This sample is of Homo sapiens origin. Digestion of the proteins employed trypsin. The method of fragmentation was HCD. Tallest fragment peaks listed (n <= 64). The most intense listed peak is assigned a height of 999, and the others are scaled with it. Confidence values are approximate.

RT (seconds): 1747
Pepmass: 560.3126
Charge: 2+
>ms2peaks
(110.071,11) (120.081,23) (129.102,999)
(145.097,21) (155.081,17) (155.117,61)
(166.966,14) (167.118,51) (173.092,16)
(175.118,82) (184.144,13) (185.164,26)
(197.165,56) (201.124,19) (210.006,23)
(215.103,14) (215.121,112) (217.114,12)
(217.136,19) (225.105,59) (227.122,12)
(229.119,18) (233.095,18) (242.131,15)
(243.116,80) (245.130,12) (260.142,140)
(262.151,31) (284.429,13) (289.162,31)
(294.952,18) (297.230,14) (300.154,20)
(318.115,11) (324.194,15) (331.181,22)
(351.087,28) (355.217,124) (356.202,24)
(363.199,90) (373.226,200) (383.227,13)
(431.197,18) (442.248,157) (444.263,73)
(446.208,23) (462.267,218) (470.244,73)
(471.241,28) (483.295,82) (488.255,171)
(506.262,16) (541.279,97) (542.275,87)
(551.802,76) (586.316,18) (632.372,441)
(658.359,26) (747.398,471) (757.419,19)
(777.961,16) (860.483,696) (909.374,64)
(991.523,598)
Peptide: KMIDAVVTSR - very strong, 99%
Monoisotopic mass: 1118.6118 Da
Intensity explained: 62%
Cleavages seen: 8 of 9
Protein match: Protein PAT1 homolog 1 (PATL1, Q86TB9)
Residues: 495-504
Species: Homo sapiens
Neutral mass: 1118.611 Da
Residues whose order the peaks leave open: A5-V6
Assigned peaks: y1 = 175.118; internal VT = 201.124; internal MI-CO = 217.136; internal ID = 229.119; b2-H2O = 242.131; b2-NH3 = 243.116; internal MI = 245.130; b2 = 260.142; y2 = 262.151; internal IDA = 300.154; b3-H2O = 355.217; b3-NH3 = 356.202; y3 = 363.199; b3 = 373.226; internal MIDA = 431.197; y4 = 462.267; b4-H2O = 470.244; b4 = 488.255; b5-H2O = 541.279; precursor-NH3^2 = 551.802; y6 = 632.372; b6 = 658.359; y7 = 747.398; y8 = 860.483; y9 = 991.523